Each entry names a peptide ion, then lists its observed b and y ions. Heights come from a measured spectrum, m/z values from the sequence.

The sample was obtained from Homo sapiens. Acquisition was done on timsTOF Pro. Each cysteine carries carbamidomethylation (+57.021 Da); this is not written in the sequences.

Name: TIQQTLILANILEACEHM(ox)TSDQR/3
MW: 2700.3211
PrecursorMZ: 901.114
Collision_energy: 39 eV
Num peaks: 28
215.139 55 b2
303.178 34 y2
343.198 100 b3
418.204 54 y3
471.256 60 b4
505.237 33 y4
572.304 90 b5
590.229 38 y9(2+)
606.284 68 y5
685.388 25 b6
690.269 52 y11(2+)
746.811 33 y12(2+)
753.320 31 y6
798.472 32 b7
803.353 37 y13(2+)
860.375 99 y14(2+)
890.378 25 y7
895.893 41 y15(2+)
952.435 76 y16(2+)
1008.977 40 y17(2+)
1019.421 30 y8
1065.520 46 y18(2+)
1116.043 31 y19(2+)
1179.452 34 y9
1180.073 78 y20(2+)
1244.102 53 y21(2+)
1250.489 24 y10
1379.531 22 y11

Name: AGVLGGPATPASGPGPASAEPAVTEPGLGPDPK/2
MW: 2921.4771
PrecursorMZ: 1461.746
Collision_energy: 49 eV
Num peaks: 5
513.267 57 y5
623.351 100 b8
683.372 57 y7
724.399 28 b9
780.425 59 y8

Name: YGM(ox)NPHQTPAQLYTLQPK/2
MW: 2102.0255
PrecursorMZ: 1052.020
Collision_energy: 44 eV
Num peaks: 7
244.166 52 y2
368.127 95 b3
716.282 62 b6
749.419 72 y6
844.341 100 b7
945.388 84 b8
1158.652 61 y10

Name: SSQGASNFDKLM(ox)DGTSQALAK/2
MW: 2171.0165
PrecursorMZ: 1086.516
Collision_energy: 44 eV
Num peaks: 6
617.362 34 y6
775.431 63 y8
779.332 59 b8
894.359 14 b9
1022.454 100 b10
1150.577 53 y11

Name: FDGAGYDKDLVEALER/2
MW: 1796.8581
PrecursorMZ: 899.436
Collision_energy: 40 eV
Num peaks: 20
263.103 100 b2
304.162 21 y2
320.124 58 b3
417.246 34 y3
448.183 12 b5
488.283 64 y4
611.246 55 b6
617.325 80 y5
716.394 46 y6
726.273 47 b7
829.478 40 y7
854.368 68 b8
944.505 67 y8
969.395 68 b9
1072.600 24 y9
1082.479 35 b10
1181.547 48 b11
1187.627 25 y10
1407.711 10 y12
1478.749 40 y13

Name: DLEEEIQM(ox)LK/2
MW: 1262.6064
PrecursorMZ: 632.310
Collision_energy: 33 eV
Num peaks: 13
229.118 41 b2
260.197 43 y2
358.161 53 b3
407.232 100 y3
487.203 41 b4
535.291 52 y4
616.246 59 b5
648.375 56 y5
729.330 42 b6
777.417 59 y6
906.460 47 y7
1035.503 21 y8
1148.587 52 y9

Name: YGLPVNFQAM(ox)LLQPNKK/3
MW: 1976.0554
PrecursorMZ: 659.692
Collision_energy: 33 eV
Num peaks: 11
486.303 100 y4
614.362 35 y5
724.390 64 y12(2+)
727.446 35 y6
773.924 37 y13(2+)
822.451 69 y14(2+)
840.530 36 y7
907.503 65 y16(2+)
987.566 7 y8
1058.603 28 y9
1186.661 17 y10

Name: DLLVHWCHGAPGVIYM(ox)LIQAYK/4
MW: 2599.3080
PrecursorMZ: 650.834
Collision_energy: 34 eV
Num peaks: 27
229.118 63 b2
310.176 98 y2
342.202 46 b3
381.213 51 y3
441.271 48 b4
441.741 49 y7(2+)
509.272 32 y4
523.273 61 y8(2+)
531.253 43 b8(2+)
559.764 85 b9(2+)
578.330 51 b5
595.282 100 b10(2+)
622.356 73 y5
643.809 50 b11(2+)
672.319 85 b12(2+)
721.854 88 b13(2+)
735.440 45 y6
764.409 28 b6
778.396 55 b14(2+)
882.475 43 y7
924.440 46 b7
933.445 43 b16(2+)
989.987 43 b17(2+)
1045.539 61 y8
1118.520 8 b9
1158.623 17 y9
1189.557 17 b10

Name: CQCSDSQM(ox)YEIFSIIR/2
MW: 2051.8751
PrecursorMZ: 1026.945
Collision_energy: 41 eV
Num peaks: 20
288.203 61 y2
289.096 42 b2
401.287 27 y3
449.127 96 b3
488.319 43 y4
536.159 63 b4
635.388 100 y5
651.186 51 b5
738.218 28 b6
748.472 19 y6
866.277 36 b7
877.514 52 y7
1013.312 43 b8
1040.578 24 y8
1187.613 35 y9
1305.418 26 b10
1315.672 10 y10
1402.703 21 y11
1418.502 24 b11
1565.571 19 b12

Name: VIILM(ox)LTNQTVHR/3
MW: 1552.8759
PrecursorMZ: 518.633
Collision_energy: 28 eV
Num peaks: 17
312.178 100 y2
326.244 12 b3
377.701 51 y6(2+)
411.246 15 y3
428.225 35 y7(2+)
439.328 15 b4
484.767 14 y8(2+)
512.294 36 y4
558.285 27 y9(2+)
586.363 29 b5
614.827 44 y10(2+)
640.353 28 y5
671.369 32 y11(2+)
754.395 30 y6
855.443 36 y7
968.527 26 y8
1115.563 12 y9

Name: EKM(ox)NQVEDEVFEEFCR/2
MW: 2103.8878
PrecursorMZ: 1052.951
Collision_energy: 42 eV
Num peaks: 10
482.218 86 y3
611.261 41 y4
647.282 73 b5
740.303 31 y5
746.350 41 b6
875.393 61 b7
887.372 11 y6
1119.462 72 b9
1230.510 52 y9
1586.679 100 y12